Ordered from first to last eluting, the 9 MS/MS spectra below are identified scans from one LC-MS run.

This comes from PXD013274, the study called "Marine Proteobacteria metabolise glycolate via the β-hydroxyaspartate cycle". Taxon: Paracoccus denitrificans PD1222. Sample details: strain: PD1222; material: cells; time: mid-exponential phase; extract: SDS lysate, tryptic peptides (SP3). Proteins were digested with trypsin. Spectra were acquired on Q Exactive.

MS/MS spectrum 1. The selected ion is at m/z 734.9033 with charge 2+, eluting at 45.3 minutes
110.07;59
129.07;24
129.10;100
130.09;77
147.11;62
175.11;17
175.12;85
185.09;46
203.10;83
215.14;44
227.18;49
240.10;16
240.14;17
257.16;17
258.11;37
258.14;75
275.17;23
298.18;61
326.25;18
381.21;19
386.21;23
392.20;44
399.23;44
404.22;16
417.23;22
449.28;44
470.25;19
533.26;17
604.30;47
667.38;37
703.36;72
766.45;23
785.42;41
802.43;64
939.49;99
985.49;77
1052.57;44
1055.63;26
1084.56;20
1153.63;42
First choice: TTLTLHVVAEEQK
Probability correct: 99%
Ions assigned:
- y1-H2O+, 129.10
- y8+, 939.49
- b2+, 203.10
- y1-NH3+, 130.09
- y2-NH3+, 258.14
- y6+, 703.36
- y7+, 802.43
- y1+, 147.11
- b3-H2O+, 298.18
- imm(H), 110.07
- y5+, 604.30
- b2-H2O+, 185.09
- int TL, 215.14
- b4-H2O+, 399.23
- y9+, 1052.57
- y10+, 1153.63
- y7-NH3+, 785.42
- b6+, 667.38
- int EQ, 258.11
- b7+, 766.45
- y2+, 275.17
- y3-H2O+, 386.21
- b4+, 417.23
- y8++, 470.25
- y2-H2O+, 257.16
- a2+, 175.11
- y4+, 533.26
- int EQ-H2O, 240.10
- y3+, 404.22

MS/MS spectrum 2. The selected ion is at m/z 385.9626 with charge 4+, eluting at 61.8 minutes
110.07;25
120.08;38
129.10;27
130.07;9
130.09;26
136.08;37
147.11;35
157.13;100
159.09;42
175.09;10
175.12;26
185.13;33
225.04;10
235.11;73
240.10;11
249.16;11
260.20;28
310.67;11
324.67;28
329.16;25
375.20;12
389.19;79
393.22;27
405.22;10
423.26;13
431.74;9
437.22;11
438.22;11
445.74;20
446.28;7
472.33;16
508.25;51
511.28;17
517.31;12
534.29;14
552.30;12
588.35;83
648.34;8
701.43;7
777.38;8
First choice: RWPAHEIVEYLK
Probability correct: 99%
Ions assigned:
- b6++, 389.19
- imm(W), 159.09
- imm(Y), 136.08
- y1+, 147.11
- b5++, 324.67
- y2+, 260.20
- y1-H2O+, 129.10
- y1-NH3+, 130.09
- imm(H), 110.07
- b7++, 445.74
- b4+, 511.28
- y4-H2O+, 534.29
- y3+, 423.26
- y4+, 552.30
- b5+, 648.34
- b6+, 777.38

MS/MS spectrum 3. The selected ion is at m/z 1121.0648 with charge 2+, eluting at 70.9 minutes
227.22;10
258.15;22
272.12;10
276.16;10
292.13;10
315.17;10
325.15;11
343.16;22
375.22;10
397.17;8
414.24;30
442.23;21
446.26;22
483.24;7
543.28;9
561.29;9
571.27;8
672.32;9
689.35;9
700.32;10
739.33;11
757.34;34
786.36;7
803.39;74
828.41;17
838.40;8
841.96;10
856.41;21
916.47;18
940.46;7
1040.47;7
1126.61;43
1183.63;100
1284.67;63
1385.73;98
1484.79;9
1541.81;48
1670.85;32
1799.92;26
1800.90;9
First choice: VGDGLEEGVTTGPLINQDAVEK
Probability correct: 99%
Ions assigned:
- y11+, 1183.63
- y13+, 1385.73
- y7+, 803.39
- y12+, 1284.67
- y15+, 1541.81
- y10+, 1126.61
- b8+, 757.34
- y16+, 1670.85
- a5+, 414.24
- y17+, 1799.92
- int GDGL, 343.16
- y4+, 446.26
- y2-H2O+, 258.15
- b5+, 442.23
- b9+, 856.41
- y8+, 916.47
- a9+, 828.41
- b8-H2O+, 739.33
- y3+, 375.22
- b7+, 700.32
- y2+, 276.16
- b3+, 272.12
- y6-NH3+, 672.32
- y5+, 561.29
- y6+, 689.35
- y5-H2O+, 543.28
- y14+, 1484.79
- b9-H2O+, 838.40
- b6+, 571.27
- y7-NH3+, 786.36

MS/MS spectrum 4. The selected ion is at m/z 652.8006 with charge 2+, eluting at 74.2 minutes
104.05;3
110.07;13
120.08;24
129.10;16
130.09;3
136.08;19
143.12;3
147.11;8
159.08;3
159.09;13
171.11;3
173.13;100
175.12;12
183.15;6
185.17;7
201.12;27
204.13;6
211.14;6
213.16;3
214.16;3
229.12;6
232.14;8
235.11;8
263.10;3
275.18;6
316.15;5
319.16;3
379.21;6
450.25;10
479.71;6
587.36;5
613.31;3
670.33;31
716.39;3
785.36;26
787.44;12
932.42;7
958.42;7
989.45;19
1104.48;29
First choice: SLDGFDGYAFGR
Probability correct: 99%
Ions assigned:
- a2+, 173.13
- y6+, 670.33
- y10+, 1104.48
- b2+, 201.12
- y7+, 785.36
- imm(F), 120.08
- imm(Y), 136.08
- y9+, 989.45
- y1+, 175.12
- y4+, 450.25
- int YA, 235.11
- y2+, 232.14
- y8+, 932.42
- y3+, 379.21
- int LD, 229.12
- b3+, 316.15
- int FD, 263.10
- y5+, 613.31

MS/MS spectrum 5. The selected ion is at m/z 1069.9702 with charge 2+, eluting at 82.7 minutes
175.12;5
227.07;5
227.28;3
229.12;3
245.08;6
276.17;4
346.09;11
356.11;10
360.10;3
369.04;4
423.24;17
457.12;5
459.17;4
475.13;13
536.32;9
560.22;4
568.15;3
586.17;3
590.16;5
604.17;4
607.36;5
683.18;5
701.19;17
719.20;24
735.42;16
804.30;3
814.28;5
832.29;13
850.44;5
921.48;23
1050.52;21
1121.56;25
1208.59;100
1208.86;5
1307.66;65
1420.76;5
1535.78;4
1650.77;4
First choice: EDEDDDIVSAEADQALFTR
Probability correct: 99%
Ions assigned:
- y11+, 1208.59
- y12+, 1307.66
- y10+, 1121.56
- b6+, 719.20
- y8+, 921.48
- y9+, 1050.52
- b6-H2O+, 701.19
- y3+, 423.24
- y6+, 735.42
- int DEDD, 475.13
- b7+, 832.29
- int DDD, 346.09
- b3-H2O+, 356.11
- y4+, 536.32
- b2+, 245.08
- b7-H2O+, 814.28
- y7+, 850.44
- y13+, 1420.76
- y5+, 607.36
- y1+, 175.12
- b2-H2O+, 227.07
- y2+, 276.17
- int DDDI, 459.17
- y14+, 1535.78
- b5+, 604.17
- b5-H2O+, 586.17
- int DI, 229.12
- a7+, 804.30

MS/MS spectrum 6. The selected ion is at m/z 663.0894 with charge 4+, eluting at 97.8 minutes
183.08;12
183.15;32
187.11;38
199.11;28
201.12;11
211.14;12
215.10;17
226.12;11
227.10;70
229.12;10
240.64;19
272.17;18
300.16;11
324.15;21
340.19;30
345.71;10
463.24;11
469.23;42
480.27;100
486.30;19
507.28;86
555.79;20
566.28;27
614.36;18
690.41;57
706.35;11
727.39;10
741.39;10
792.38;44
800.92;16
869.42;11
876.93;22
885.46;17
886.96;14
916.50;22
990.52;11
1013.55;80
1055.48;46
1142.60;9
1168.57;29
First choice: KYWDLYEGIPELEPPEPIPHAR
Probability correct: 90%
Ions assigned:
- y4+, 480.27
- y9++, 507.28
- y9+, 1013.55
- int PE, 227.10
- y6+, 690.41
- b8+, 1055.48
- int PELE, 469.23
- int IP-CO, 183.15
- int IPE, 340.19
- b9+, 1168.57
- int PE-CO, 199.11
- int PELEP, 566.28
- y8+, 916.50
- int EPP, 324.15
- y4++, 240.64
- int IP, 211.14
- int EGI, 300.16
- b6+, 869.42
- b5+, 706.35
- y4-NH3+, 463.24
- int DL-CO, 201.12
- y6++, 345.71
- y13++, 741.39
- int DL, 229.12
- y10+, 1142.60

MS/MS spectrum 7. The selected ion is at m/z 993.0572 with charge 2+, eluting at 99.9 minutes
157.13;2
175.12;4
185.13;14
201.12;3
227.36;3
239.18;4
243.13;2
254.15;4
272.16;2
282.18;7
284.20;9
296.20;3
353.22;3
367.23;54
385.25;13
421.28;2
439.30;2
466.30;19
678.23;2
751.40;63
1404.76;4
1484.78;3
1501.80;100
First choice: ALVTVPPGQVISYATLAER
Probability correct: 90%
Ions assigned:
- y14+, 1501.80
- y14++, 751.40
- b4-H2O+, 367.23
- b5-H2O+, 466.30
- b2+, 185.13
- b4+, 385.25
- b3+, 284.20
- y13+, 1404.76
- y1+, 175.12
- int VT, 201.12
- y14-NH3+, 1484.78
- a2+, 157.13

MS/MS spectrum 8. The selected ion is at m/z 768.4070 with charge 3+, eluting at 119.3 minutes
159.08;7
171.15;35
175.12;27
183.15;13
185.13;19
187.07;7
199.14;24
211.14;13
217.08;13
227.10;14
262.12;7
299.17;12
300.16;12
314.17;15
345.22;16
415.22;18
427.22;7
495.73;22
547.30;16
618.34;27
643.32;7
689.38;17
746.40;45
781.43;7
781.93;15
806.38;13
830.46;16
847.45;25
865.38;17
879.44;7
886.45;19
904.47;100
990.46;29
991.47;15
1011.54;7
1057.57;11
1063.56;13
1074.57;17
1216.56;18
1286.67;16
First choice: VVDTPISEIGFAGIGTGAAMAGLR
Probability correct: 90%
Ions assigned:
- y10+, 904.47
- y8+, 746.40
- a2+, 171.15
- y6+, 618.34
- y1+, 175.12
- y9+, 847.45
- b2+, 199.14
- y10-H2O+, 886.45
- b4+, 415.22
- y7+, 689.38
- y12+, 1074.57
- y5+, 547.30
- b13+, 1286.67
- y3+, 345.22
- b3+, 314.17
- int PI-CO, 183.15
- int DT, 217.08
- int PI, 211.14
- int AGIG, 299.17
- int EIG, 300.16
- b10+, 1011.54
- int DTPI, 427.22
- int GT, 159.08

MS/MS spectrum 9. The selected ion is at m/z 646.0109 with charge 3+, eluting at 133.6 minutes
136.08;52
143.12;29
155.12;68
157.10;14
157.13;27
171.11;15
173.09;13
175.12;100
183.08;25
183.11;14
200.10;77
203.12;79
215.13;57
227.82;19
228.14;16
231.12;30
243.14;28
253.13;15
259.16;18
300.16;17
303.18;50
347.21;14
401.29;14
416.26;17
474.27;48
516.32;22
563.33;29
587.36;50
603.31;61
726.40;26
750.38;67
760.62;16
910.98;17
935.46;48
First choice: AQLYELIGLNAFEALDR
Probability correct: 90%
Ions assigned:
- y1+, 175.12
- b2+, 200.10
- y6+, 750.38
- y5+, 603.31
- imm(Y), 136.08
- y8+, 935.46
- y4+, 474.27
- int IG-CO, 143.12
- int EL, 243.14
- b2-NH3+, 183.08
- int ALD, 300.16
- int LN, 228.14
- int IG, 171.11